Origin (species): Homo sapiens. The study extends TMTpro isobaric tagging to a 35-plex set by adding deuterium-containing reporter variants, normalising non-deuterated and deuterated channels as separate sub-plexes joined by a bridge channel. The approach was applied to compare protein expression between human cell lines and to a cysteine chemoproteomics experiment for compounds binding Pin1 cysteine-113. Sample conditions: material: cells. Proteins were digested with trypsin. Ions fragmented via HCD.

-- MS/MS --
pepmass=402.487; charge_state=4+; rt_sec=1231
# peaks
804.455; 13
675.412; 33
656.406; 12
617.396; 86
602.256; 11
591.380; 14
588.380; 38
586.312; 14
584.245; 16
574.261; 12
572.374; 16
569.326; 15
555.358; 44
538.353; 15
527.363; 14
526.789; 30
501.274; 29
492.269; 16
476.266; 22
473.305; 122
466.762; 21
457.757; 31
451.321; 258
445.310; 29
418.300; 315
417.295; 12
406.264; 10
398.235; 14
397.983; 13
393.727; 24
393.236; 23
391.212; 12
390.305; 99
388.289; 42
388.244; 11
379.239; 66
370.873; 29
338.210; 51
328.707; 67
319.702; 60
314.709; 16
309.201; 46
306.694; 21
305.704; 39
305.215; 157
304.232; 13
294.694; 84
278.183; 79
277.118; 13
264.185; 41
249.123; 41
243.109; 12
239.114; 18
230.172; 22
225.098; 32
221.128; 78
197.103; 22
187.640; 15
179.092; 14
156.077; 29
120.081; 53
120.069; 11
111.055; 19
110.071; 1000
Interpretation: [+304.2071]-LHTFESHK[+304.2071] [firm]
Elemental formula: C61[13C]14H117N15[15N]4O19
Explained intensity: 77%
Bonds covered: 7 of 7
Protein match: Histone-binding protein RBBP7 (RBBP7, Q16576)
Protein positions: 309-316
Protein's organism: Homo sapiens
Neutral mass: 1605.919 Da
Order not fixed by the main ion series: none
Peak assignments: [(110.07, "imm(H)"), (418.30, "b1"), (451.32, "y1"), (305.22, "whole tag"), (390.31, "a1"), (294.69, "y2(2+)"), (278.18, "b2(2+)"), (221.13, "int TF-28"), (328.71, "b3(2+)"), (319.70, "b3-18(2+)"), (120.08, "imm(F)"), (338.21, "y3(2+)"), (555.36, "b2"), (249.12, "int TF"), (588.38, "y2"), (675.41, "y3"), (225.10, "int SH"), (457.76, "b5-18(2+)"), (526.79, "y6(2+)"), (501.27, "b6-18(2+)"), (393.73, "y4-18(2+)"), (393.24, "b4-18(2+)"), (476.27, "y5(2+)"), (197.10, "int SH-28"), (466.76, "b5(2+)"), (239.11, "int HT"), (586.31, "y7-18(2+)"), (527.36, "a2"), (398.24, "precursor-18(4+) M+1"), (804.46, "y4"), (277.12, "int FE"), (397.98, "precursor-18(4+)"), (656.41, "b3")]